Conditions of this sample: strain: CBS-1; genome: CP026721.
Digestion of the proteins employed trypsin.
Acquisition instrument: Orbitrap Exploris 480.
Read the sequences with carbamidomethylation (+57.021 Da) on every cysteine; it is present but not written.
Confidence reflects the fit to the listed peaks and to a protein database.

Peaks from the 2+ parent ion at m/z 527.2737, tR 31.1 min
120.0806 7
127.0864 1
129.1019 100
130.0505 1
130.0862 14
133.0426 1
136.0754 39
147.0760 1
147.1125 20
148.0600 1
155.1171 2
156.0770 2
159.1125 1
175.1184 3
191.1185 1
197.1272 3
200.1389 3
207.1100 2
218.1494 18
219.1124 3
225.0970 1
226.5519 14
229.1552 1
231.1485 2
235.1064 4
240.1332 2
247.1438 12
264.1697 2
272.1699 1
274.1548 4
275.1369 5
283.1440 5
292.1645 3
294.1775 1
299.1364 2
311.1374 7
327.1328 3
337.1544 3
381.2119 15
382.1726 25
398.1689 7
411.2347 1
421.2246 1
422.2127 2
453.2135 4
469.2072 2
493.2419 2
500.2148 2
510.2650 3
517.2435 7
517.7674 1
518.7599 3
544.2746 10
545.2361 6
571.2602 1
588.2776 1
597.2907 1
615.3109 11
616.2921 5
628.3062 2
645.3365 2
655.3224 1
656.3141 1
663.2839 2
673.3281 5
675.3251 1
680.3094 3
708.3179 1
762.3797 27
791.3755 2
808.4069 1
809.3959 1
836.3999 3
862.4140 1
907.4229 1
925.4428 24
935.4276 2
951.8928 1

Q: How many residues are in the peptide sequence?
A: The peptide has 8 residues.

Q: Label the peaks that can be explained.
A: 120.08 -> imm. F, 129.10 -> y1-18, 130.09 -> y1-17, 136.08 -> imm. Y, 147.11 -> y1, 191.12 -> int. FA-28, 200.14 -> y2-18, 207.11 -> int. AY-28, 218.15 -> y2, 219.11 -> int. FA, 235.11 -> int. AY, 264.17 -> a2, 274.15 -> b2-18, 275.14 -> b2-17, 283.14 -> int. YF-28, 292.16 -> b2, 299.14 -> int. YY-28, 311.14 -> int. YF, 327.13 -> int. YY, 381.21 -> y3, 382.17 -> int. YFA, 398.17 -> int. AYY, 411.23 -> a3, 421.22 -> b3-18, 469.21 -> int. AYYA, 493.24 -> b4-17, 510.27 -> b4, 518.76 -> precursor-17^2+, 544.27 -> y4, 545.24 -> int. YFAY, 615.31 -> y5, 645.34 -> a5, 655.32 -> b5-18, 673.33 -> b5, 762.38 -> y6, 836.40 -> b6, 907.42 -> b7, 925.44 -> y7

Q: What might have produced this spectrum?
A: {"KYFAYYAK": "high"}

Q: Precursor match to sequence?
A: theoretical_mz=527.2738; error=-0.3 ppm.

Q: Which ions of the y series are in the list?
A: y1, y2, y3, y4, y5, y6 and y7.

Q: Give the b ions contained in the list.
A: b2, b4, b5, b6 and b7.

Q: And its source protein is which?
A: Peptidase S8 (CBS1_04240, A0ABX5QRB4), residues 498 to 505.